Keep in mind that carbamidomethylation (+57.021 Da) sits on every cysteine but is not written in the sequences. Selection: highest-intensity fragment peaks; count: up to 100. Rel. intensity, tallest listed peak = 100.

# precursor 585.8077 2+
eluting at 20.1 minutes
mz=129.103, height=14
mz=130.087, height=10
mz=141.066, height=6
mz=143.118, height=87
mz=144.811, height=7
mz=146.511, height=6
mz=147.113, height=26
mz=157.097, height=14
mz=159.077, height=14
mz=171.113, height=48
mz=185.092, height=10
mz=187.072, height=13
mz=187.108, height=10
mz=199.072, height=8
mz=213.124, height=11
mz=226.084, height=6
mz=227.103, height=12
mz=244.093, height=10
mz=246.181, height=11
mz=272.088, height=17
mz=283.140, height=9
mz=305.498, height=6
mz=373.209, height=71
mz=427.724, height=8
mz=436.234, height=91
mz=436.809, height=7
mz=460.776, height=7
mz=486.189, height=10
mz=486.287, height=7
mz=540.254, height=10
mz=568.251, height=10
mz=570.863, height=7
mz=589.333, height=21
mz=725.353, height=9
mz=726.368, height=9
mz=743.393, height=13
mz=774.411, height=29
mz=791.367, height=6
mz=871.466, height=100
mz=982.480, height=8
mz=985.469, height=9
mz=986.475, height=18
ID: GIEPGQSQQVK (almost certain, 99%)
Modified residues: none; Chemical formula: C49H83N15O18; Precursor error: -2.7 ppm; Intensity explained: 58%; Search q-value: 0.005; Source protein: Probable exo-1,4-beta-xylosidase bxlB (bxlB, Q2TYT2); Position in protein: 720-730
Fragment matches: {"y1-H2O": 129.10, "y1-NH3": 130.09, "a2": 143.12, "y1": 147.11, "b2": 171.11, "internal EP": 227.10, "y2": 246.18, "internal PGQ": 283.14, "y8-NH3++": 427.72, "y8++": 436.23, "y5": 589.33, "y7": 774.41, "y8": 871.47}

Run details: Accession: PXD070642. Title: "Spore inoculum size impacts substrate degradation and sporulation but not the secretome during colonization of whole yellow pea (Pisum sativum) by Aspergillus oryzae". The study's record names Lathyrus oleraceus and Aspergillus oryzae RIB40. Enzyme: trypsin. The mass spectrometer was Orbitrap Exploris 480.